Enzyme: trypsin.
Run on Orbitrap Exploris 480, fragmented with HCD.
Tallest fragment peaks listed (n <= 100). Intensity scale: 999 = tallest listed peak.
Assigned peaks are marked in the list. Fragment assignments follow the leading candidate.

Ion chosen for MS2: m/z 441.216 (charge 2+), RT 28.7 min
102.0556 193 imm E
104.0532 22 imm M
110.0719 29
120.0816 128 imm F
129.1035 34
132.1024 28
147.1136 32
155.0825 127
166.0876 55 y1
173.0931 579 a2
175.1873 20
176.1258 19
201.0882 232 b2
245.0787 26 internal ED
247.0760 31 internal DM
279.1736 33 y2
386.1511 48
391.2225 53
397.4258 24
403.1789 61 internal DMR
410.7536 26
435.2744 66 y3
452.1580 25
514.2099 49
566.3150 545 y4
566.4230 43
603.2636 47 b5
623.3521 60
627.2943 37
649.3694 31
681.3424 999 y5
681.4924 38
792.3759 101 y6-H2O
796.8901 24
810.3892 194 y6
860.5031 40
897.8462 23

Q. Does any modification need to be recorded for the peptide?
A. No.

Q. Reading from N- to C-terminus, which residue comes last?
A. F, that is, phenylalanine.

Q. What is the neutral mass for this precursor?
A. Evaluating 2 × (m/z − 1.00728) gives 880.417 Da.

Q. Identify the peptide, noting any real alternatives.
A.
1) AEDMRLF, 0.99

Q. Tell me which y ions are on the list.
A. y1, y2, y3, y4, y5 and y6.

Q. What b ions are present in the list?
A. b2 and b5.

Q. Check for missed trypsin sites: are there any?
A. It contains 1, located after R5.